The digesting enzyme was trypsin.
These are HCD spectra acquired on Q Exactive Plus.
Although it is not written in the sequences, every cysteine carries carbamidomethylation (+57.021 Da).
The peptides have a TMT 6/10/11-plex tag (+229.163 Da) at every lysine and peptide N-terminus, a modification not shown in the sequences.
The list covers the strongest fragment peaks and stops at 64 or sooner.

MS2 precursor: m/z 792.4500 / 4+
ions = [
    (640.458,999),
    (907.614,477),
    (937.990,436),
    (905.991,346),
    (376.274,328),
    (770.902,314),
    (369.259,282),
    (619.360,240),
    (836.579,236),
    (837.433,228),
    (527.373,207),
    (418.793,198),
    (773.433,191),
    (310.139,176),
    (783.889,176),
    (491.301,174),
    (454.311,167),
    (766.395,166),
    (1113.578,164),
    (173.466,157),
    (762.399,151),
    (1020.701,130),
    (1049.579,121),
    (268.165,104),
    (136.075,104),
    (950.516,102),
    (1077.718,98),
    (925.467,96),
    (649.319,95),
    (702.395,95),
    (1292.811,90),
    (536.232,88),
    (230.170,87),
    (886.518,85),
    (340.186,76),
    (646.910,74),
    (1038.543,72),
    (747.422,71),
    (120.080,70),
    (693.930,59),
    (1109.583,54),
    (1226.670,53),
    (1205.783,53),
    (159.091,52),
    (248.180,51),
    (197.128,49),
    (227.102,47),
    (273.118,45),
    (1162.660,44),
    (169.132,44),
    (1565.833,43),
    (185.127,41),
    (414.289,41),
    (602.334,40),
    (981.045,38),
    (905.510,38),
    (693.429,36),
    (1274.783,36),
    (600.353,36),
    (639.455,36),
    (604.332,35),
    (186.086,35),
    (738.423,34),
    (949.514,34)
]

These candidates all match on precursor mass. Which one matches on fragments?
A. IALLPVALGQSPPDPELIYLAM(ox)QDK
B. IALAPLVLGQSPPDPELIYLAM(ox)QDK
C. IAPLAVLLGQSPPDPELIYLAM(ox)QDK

A, that is, IALLPVALGQSPPDPELIYLAM(ox)QDK.

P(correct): 99%
Peak labels: {"136.075": "imm. Y", "169.132": "int. PV-CO", "185.127": "int. AL", "186.086": "int. GQ", "197.128": "int. PV", "227.102": "int. PE", "230.170": "intact tag", "268.165": "int. PVA", "273.118": "int. GQS", "310.139": "int. PPD", "340.186": "int. PEL", "376.274": "y1", "414.289": "b2", "491.301": "y2", "527.373": "b3", "536.232": "int. PPDPE", "602.334": "y3-NH3", "619.360": "y3", "640.458": "b4", "649.319": "int. PPDPEL", "702.395": "y4-CH4SO", "766.395": "y4", "773.433": "y5-CH4SO", "836.579": "b6", "837.433": "y5", "886.518": "y6-CH4SO", "905.991": "y14-CH4SO++", "907.614": "b7", "937.990": "y14++", "950.516": "y6", "1020.701": "b8", "1049.579": "y7-CH4SO", "1077.718": "b9", "1113.578": "y7", "1162.660": "y8-CH4SO", "1205.783": "b10", "1226.670": "y8", "1292.811": "b11", "1565.833": "y11"}